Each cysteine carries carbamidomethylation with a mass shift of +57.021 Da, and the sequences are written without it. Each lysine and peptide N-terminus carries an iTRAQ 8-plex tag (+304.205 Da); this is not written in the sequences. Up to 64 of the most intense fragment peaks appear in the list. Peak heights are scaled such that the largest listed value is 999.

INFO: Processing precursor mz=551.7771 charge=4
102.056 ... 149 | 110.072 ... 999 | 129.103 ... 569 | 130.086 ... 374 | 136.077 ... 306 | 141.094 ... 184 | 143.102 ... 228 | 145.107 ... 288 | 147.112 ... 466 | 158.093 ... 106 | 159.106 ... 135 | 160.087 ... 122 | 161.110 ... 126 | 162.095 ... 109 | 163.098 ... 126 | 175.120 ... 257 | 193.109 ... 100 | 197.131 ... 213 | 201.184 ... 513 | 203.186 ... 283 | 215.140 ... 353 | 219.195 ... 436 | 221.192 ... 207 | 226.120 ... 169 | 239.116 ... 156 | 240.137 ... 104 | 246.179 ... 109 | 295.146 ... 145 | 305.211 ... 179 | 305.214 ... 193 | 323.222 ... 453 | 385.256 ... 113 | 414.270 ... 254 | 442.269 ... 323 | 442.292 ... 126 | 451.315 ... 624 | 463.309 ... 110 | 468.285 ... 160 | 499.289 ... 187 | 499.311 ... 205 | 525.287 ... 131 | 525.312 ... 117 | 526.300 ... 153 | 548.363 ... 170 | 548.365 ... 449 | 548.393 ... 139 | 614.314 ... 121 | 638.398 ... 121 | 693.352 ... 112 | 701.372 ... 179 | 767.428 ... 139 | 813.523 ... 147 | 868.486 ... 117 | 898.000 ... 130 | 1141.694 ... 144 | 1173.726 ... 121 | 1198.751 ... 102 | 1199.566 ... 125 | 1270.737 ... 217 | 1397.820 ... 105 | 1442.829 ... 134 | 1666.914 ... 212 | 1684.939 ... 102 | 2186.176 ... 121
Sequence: YGLETHMETHSDNPLR, probability 90%
Modified residues: only the fixed ones; Chemical formula: C87[13C]7H146N27[15N]O31S; Monoisotopic mass: 2203.0635 Da; Intensity explained: 24%; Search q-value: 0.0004; Residues whose order the peaks leave open: L3-E4, M7-H10, P14-L15
Assignments:
102.06 → imm. E
110.07 → imm. H
136.08 → imm. Y
158.09 → y1-NH3
175.12 → y1
305.21 → intact tag
385.26 → y3
468.29 → b1
499.29 → y4
525.29 → b2
614.31 → y5
701.37 → y6
767.43 → b4
868.49 → b5
1199.57 → y10

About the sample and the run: The origin of the sample is Felis catus. The proteins were cleaved with trypsin. Analysis was carried out on TripleTOF 5600.